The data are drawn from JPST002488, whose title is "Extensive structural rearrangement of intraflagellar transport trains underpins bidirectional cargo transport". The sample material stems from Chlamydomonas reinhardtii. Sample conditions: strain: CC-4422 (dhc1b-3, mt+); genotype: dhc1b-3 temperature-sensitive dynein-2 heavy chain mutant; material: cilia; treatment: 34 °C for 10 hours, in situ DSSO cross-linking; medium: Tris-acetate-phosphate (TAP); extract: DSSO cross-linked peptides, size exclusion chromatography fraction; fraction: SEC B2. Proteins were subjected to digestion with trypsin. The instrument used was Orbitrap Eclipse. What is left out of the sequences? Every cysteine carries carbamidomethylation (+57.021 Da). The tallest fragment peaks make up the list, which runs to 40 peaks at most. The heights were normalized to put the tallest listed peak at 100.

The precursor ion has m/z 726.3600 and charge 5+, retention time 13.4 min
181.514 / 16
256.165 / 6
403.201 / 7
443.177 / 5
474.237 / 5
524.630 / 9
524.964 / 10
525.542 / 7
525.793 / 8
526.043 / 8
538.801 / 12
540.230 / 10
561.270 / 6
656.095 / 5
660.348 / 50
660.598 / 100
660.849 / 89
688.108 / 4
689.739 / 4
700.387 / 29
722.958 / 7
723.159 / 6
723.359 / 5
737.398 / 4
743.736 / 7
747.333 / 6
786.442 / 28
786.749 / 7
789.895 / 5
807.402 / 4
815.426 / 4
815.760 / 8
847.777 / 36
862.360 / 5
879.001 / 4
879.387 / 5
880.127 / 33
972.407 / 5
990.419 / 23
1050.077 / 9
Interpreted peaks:
| m/z | ion |
|---|---|
| 538.80 | y11^2 |
| 786.44 | y17^2 |
| 524.63 | y17^3 |
| 879.00 | y19^2 +GK |
| 1050.08 | y23^2 |
| 700.39 | y23^3 |
| 815.43 | y26^3 +SEE |
| 847.78 | y27^3 +P |
| 880.13 | y28^3 +P |
| 256.17 | b3 +ALA |
| 403.20 | b4 +M(+15.99) |
| 474.24 | b5 +A |
| 561.27 | b6 +S |
| 747.33 | b8 +GE |
| 862.36 | b9 +D |
| 990.42 | b10 +Q |
| 972.41 | b10-H2O |
| 722.96 | precursor-NH3^5 |
| 443.18 | internal-PSEE |
| 540.23 | internal-PPSEE |
| 524.96 | y17^3 13C |
| 723.16 | precursor-NH3^5 13C |
| 723.36 | precursor-NH3^5 13C2 |
| 815.76 | y26^3 13C |
Best candidate: ALAM(+15.99)ASGEDQPPSEEPSSAGKPAAAGKPAPARAPSPGR (0.90)
Mods: oxidation on M4
Theoretical neutral mass: 3626.7747 Da
Mass error: -3.1 ppm
Intensity explained: 46%
Bonds covered: 13 of 37
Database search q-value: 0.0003